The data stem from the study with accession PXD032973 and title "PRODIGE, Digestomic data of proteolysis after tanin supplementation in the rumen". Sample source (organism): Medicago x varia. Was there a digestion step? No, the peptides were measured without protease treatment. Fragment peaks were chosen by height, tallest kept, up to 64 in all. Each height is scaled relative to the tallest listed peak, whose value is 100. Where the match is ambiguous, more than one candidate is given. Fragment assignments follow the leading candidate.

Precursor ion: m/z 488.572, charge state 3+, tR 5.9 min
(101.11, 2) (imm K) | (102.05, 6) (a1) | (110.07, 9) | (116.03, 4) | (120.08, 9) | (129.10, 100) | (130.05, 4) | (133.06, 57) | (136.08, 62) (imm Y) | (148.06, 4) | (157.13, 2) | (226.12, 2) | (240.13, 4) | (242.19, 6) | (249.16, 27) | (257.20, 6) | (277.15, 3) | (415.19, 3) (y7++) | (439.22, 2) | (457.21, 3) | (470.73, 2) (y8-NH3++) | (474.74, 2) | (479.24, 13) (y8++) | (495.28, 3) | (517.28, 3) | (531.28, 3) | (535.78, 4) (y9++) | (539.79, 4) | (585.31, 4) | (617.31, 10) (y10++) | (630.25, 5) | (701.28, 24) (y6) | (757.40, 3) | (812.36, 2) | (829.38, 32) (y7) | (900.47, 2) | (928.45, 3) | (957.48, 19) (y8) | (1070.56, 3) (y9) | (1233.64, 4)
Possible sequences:
  ETYLKKYGMETT, 90%
Modified residues: none
Theoretical neutral mass: 1462.7014 Da
Share of listed intensity explained: 39%
Bonds covered: 5 of 11